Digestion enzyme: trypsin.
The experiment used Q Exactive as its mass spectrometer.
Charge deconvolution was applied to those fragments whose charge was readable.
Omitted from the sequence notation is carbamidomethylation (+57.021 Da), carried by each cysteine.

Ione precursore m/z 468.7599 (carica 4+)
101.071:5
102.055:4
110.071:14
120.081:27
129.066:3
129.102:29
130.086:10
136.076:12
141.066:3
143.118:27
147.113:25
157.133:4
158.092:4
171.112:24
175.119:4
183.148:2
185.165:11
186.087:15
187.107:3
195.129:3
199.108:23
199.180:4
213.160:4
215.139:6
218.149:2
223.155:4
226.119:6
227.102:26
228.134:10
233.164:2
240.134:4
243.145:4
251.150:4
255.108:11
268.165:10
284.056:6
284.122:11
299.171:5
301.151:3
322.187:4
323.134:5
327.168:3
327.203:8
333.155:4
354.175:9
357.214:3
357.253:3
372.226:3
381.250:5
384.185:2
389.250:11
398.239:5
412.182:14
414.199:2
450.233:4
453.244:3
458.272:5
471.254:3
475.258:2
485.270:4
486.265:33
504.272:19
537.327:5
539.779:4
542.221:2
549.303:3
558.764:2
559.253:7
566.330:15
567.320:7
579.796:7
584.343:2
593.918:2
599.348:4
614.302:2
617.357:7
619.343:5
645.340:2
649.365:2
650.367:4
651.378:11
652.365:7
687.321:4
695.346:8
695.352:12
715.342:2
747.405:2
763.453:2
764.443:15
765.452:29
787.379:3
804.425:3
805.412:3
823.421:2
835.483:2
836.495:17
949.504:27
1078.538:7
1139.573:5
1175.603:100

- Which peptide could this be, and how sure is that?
  VLNASVIPEGQFIDNKK
Reliability: 99%

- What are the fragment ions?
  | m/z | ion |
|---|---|
| 1175.603 | y10 |
| 486.265 | y4-H2O |
| 129.102 | y1-H2O |
| 949.504 | y8 |
| 120.081 | Imm-F |
| 227.102 | internal PE |
| 147.113 | y1 |
| 199.108 | internal PE-CO |
| 504.272 | y4 |
| 566.330 | b6-H2O |
| 186.087 | internal NA |
| 412.182 | internal PEGQ |
| 389.250 | y3 |
| 284.122 | internal PEG |
| 185.165 | a2 |
| 228.134 | internal LN |
| 130.086 | y1-NH3 |
| 327.203 | b3 |
| 559.253 | internal PEGQF |
| 617.357 | y5 |
| 1078.538 | y9 |
| 567.320 | b6-NH3 |
| 579.796 | y10-NH3++ |
| 101.071 | Imm-Q |
| 398.239 | b4 |
| 299.171 | internal LNA |
| 599.348 | y5-H2O |
| 243.145 | internal NK |
| 213.160 | b2 |
| 485.270 | b5 |
| 158.092 | internal NA-CO |
| 333.155 | internal GQF |
| 102.055 | Imm-E |
| 539.779 | y9++ |
| 187.107 | internal SV |
| 195.129 | y3++ |
| 372.226 | y3-NH3 |
| 471.254 | internal IDNK |
| 584.343 | b6 |
| 475.258 | y8++ |
| 747.405 | y6-NH3 |

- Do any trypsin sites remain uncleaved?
  1 altogether: after K16.